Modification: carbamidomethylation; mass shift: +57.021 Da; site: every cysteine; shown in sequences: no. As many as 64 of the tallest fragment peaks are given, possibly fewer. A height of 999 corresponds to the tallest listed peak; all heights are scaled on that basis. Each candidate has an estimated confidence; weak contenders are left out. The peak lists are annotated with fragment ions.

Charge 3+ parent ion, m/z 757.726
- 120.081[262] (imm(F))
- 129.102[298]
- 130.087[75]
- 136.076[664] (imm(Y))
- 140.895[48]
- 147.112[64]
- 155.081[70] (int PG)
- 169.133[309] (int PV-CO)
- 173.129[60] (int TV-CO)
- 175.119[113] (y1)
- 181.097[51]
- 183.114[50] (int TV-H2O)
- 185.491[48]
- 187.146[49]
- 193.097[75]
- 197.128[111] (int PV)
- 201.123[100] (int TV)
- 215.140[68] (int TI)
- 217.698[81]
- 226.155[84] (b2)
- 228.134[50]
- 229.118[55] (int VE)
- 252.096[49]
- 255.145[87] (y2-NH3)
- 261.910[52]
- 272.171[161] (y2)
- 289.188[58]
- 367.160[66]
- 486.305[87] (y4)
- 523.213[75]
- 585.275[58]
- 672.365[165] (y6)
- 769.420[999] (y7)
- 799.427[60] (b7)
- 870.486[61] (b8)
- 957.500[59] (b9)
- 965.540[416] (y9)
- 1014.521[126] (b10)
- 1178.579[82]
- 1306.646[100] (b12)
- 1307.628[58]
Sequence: KPPFTVEASGYEPVPGETIPR
Assignment confidence: almost certain
Alternative assignments: none found
Formula: C104H159N25O32
Calculated mass: 2270.1583 Da
Share of listed intensity explained: 76%
Cleavages seen: 11 of 20
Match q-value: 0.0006
Protein match: AMP-dependent synthetase/ligase domain-containing protein (KXV57_007000, A0A9P8NFH0)
Residues: 15-35
Order taken from the database: K1-P2, P3-E7, Y11-E12, P13-V14, G16-E17, T18-I19

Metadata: The sample was prepared from Aspergillus fumigatus CEA10. Sample details: strain: CEA10; extract: SDS buffer extract. Cleaved with trypsin. The instrument in this experiment was Q Exactive HF.